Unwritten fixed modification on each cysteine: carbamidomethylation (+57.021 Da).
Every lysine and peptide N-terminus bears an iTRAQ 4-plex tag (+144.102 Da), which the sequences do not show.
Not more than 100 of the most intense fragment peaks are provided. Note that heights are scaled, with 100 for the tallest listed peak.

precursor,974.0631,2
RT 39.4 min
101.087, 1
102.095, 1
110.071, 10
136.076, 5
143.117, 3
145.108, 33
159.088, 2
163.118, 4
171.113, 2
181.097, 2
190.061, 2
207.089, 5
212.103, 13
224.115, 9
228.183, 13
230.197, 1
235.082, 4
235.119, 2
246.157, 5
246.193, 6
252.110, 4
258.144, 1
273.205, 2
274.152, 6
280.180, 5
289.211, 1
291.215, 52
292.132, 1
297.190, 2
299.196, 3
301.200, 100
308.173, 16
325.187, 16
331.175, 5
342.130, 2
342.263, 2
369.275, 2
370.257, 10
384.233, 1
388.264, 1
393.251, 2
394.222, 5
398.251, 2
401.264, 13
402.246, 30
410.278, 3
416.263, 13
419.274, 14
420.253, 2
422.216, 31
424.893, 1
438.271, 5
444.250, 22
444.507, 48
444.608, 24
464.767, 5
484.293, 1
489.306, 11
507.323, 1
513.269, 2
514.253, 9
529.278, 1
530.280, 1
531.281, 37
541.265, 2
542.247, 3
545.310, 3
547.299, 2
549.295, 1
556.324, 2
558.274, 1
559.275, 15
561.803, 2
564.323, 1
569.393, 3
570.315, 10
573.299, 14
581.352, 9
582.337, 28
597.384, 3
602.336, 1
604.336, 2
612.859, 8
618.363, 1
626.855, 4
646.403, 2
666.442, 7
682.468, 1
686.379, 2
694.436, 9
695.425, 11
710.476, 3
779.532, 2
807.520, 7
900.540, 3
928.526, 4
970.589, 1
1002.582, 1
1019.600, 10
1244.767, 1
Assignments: 291.215 (y1), 419.274 (y2), 582.337 (y3), 695.425 (y4), 1019.600 (y7), 646.403 (y8++), 308.173 (b1), 422.216 (b2), 559.275 (b3), 928.526 (b5), 570.315 (b7++), 626.855 (b8++), 273.205 (y1-H2O), 401.264 (y2-H2O), 402.246 (y2-NH3), 564.323 (y3-H2O), 1002.582 (y7-NH3), 541.265 (b3-H2O), 542.247 (b3-NH3), 561.803 (b7-NH3++), 280.180 (a1), 394.222 (a2), 531.281 (a3), 900.540 (a5), 325.187 (int. PNL), 438.271 (int. PNLL), 484.293 (int. KPN), 507.323 (int. HPK), 581.352 (int. PKPN), 597.384 (int. KPNL), 694.436 (int. PKPNL), 807.520 (int. PKPNLL), 110.071 (Imm-H), 136.076 (Imm-Y), 145.108 (tag ion)
Candidate peptides: {"YNHPKPNLLYQK": 0.99}
Chemical formula: C83[13C]9H143N22[15N]3O21 | Theoretical neutral mass: 1946.1103 Da | Error: +0.7 ppm | Explained intensity: 49% | Bonds covered: 10 of 11 | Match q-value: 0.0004 | From protein: G patch domain-containing protein 4 (GPATCH4, Q5T3I0) | Residues: 97-108 | Protein's organism: Homo sapiens | Order not fixed by the main ion series: P6-N7

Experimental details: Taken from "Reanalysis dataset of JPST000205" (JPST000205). The sample was obtained from Homo sapiens. Conditions of this sample: strain: HCT116; material: cells; health: colorectal cancer; itraq mix: metastatic clone (116, 117) vs non-metastatic parent clone (114, 115). Digestion of the proteins employed trypsin. Instrument: LTQ Orbitrap Velos.